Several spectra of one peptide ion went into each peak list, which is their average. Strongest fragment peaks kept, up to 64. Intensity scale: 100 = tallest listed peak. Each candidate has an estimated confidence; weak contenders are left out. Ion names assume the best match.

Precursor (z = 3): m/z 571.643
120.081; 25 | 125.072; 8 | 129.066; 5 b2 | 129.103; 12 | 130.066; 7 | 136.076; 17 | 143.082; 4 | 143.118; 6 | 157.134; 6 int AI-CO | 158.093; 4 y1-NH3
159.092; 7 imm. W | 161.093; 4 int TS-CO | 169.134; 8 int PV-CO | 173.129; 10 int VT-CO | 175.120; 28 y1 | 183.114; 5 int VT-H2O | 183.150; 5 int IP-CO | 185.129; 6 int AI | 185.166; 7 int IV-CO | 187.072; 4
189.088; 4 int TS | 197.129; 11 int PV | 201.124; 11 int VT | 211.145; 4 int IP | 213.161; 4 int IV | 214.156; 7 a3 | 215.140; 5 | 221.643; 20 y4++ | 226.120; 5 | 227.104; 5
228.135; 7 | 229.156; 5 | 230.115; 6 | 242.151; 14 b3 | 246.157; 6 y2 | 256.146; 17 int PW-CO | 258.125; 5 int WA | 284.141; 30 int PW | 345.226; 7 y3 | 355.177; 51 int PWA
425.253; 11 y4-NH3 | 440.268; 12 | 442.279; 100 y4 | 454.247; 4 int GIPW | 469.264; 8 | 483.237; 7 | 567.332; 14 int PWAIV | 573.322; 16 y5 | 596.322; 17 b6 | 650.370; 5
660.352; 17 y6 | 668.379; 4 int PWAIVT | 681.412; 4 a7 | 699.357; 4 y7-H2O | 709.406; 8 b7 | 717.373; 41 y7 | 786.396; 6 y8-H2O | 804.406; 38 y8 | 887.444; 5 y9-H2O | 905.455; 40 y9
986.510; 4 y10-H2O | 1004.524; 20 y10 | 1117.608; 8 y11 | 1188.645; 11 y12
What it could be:
#1 AGIPWAIVTSGSMPVAR [99%]
Modified residues: none; Chemical formula: C77H125N21O21S; Matched intensity: 82%; Bonds covered: 14 of 16; Protein match: Hexitol phosphatase A (hxpA, P77625); Protein positions: 98-114; Organism: Escherichia coli

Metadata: Sample organism: Escherichia coli. The technique used to fragment the peptides was HCD.